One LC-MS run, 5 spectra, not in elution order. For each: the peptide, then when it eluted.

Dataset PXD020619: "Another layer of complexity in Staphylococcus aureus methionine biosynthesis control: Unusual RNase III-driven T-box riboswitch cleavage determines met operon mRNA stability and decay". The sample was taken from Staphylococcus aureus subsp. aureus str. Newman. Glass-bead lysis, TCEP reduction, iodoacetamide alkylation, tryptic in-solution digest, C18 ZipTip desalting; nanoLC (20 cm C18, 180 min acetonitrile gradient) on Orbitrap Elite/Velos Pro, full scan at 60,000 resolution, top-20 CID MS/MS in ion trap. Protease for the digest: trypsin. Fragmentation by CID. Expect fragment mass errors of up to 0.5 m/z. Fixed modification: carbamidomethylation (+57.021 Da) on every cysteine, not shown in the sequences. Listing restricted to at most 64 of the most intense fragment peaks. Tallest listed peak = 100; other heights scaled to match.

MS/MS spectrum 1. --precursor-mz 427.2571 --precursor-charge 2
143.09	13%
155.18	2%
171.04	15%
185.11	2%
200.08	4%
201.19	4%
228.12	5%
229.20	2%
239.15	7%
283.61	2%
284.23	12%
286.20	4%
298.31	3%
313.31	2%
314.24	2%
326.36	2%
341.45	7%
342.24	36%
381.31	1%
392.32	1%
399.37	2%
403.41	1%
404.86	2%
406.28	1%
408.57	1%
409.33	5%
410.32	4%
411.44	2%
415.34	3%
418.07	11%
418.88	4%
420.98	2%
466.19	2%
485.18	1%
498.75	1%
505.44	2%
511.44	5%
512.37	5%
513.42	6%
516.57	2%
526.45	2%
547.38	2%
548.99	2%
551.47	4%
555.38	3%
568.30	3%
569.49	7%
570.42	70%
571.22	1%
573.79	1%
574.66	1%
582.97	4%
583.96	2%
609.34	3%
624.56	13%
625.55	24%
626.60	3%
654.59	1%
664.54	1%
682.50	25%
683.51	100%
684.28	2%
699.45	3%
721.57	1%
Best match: GLIGNLMK[+8.0142] - high
Explained peaks: {"143.09": "a2", "155.18": "y1", "171.04": "b2", "284.23": "b3", "286.20": "y2", "341.45": "b4", "342.24": "y6^2", "418.07": "parent-18^2", "513.42": "y4", "551.47": "b6-17", "568.30": "b6", "570.42": "y5", "571.22": "y5 13C", "682.50": "b7-17", "683.51": "y6", "699.45": "b7"}
Recorded at 73.9 min

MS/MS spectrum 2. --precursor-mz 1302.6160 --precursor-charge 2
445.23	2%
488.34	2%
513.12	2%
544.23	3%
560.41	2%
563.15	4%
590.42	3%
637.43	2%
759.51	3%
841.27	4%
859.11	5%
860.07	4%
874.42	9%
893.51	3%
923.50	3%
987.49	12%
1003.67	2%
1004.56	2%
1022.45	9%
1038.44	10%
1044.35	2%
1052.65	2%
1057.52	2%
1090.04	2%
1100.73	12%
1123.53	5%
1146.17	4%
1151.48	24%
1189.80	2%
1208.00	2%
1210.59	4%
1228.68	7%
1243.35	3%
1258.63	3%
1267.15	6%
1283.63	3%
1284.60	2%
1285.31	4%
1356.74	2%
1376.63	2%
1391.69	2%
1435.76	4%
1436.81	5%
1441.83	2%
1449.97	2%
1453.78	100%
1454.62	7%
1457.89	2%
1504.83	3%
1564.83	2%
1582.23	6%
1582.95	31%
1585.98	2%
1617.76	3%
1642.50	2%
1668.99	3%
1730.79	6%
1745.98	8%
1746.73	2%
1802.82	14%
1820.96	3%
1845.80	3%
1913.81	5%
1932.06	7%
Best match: AIEMVEEGYEPQQIIDDLTNMR[+10.0083] - high
Explained peaks: {"445.23": "b4", "544.23": "b5", "759.51": "y6", "841.27": "b8-18", "874.42": "y7", "987.49": "y8", "1004.56": "b9-18", "1022.45": "b9", "1100.73": "y9", "1123.53": "a10", "1146.17": "y19^2", "1151.48": "b10", "1228.68": "y10", "1267.15": "y21^2", "1356.74": "y11", "1376.63": "b12", "1435.76": "y12-18", "1436.81": "y12-17", "1453.78": "y12", "1454.62": "y12 13C", "1504.83": "b13", "1564.83": "y13-18", "1582.95": "y13", "1617.76": "b14", "1730.79": "b15", "1745.98": "y14", "1802.82": "y15", "1845.80": "b16", "1913.81": "y16-18", "1932.06": "y16"}
Recorded at 142.2 min

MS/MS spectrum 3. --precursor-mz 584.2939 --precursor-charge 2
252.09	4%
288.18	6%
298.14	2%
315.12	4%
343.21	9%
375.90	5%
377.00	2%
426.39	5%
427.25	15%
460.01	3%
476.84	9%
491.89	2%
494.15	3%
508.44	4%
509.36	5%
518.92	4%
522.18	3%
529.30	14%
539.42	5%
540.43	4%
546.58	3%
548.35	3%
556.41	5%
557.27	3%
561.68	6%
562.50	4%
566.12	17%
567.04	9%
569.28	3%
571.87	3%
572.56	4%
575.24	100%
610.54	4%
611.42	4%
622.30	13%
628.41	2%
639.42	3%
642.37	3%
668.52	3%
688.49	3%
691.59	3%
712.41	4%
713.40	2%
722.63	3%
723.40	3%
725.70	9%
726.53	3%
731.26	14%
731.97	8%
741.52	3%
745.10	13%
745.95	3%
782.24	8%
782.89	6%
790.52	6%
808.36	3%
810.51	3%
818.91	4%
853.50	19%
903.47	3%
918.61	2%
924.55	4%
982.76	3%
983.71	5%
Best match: QGEPNLWTGR[+10.0083] - high
Explained peaks: {"298.14": "b3-17", "315.12": "b3", "343.21": "y3", "427.25": "y7^2", "529.30": "y4", "575.24": "parent-18^2", "622.30": "b6-17", "639.42": "b6", "642.37": "y5", "808.36": "b7-17", "853.50": "y7"}
Recorded at 62.7 min

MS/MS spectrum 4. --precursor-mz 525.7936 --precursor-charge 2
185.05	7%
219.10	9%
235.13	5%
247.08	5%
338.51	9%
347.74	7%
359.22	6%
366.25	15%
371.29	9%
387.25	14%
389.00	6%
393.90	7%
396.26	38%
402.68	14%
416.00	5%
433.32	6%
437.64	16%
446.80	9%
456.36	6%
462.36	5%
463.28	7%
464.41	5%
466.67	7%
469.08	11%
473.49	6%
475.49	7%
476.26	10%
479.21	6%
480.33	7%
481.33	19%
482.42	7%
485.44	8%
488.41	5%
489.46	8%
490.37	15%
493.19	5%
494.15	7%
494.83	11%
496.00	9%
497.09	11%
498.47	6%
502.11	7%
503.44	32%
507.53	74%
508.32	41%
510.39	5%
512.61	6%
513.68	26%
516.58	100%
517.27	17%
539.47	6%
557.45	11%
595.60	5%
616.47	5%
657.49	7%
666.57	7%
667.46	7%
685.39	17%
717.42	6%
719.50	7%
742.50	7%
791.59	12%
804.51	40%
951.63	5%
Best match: VFSTLHPNK[+8.0142] - high
Explained peaks: {"219.10": "a2", "247.08": "b2", "366.25": "y3", "402.68": "y7^2", "476.26": "y8^2", "503.44": "y4", "516.58": "parent-18^2", "616.47": "y5", "667.46": "b6-18", "685.39": "b6", "717.42": "y6", "804.51": "y7", "951.63": "y8"}
Recorded at 28.4 min

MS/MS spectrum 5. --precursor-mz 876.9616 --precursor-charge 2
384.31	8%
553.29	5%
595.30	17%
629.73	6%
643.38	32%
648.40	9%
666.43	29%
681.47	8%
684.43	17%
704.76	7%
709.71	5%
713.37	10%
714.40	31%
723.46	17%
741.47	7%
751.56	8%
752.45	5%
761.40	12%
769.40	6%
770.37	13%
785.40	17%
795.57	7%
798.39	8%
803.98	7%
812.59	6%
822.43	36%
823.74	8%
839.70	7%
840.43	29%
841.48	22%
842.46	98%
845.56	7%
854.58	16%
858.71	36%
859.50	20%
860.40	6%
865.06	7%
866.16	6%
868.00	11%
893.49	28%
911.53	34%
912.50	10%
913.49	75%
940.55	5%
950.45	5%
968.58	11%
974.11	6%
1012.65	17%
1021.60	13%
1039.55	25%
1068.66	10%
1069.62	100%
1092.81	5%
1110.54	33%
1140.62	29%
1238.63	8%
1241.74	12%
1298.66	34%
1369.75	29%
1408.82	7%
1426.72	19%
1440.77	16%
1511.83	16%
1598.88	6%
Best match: AAAIGAGTAGVAGAAGAMAASK[+8.0142] - high
Explained peaks: {"384.31": "y4 or b5", "595.30": "b8-18", "643.38": "y7", "666.43": "b9-18", "684.43": "b9", "713.37": "a10", "714.40": "y8", "723.46": "b10-18", "741.47": "b10", "761.40": "y19-18^2", "770.37": "y19^2", "785.40": "y9", "812.59": "a11", "822.43": "b11-18", "840.43": "b11", "842.46": "y10", "868.00": "parent-18^2", "893.49": "b12-18", "911.53": "b12", "912.50": "b12 13C", "913.49": "y11", "940.55": "a13", "950.45": "b13-18", "968.58": "b13", "1012.65": "y12", "1021.60": "b14-18", "1039.55": "b14", "1069.62": "y13", "1110.54": "b15", "1140.62": "y14", "1238.63": "b17", "1241.74": "y15", "1298.66": "y16", "1369.75": "y17 or b18", "1408.82": "y18-18", "1426.72": "y18", "1440.77": "b19", "1511.83": "b20", "1598.88": "b21"}
Recorded at 69.1 min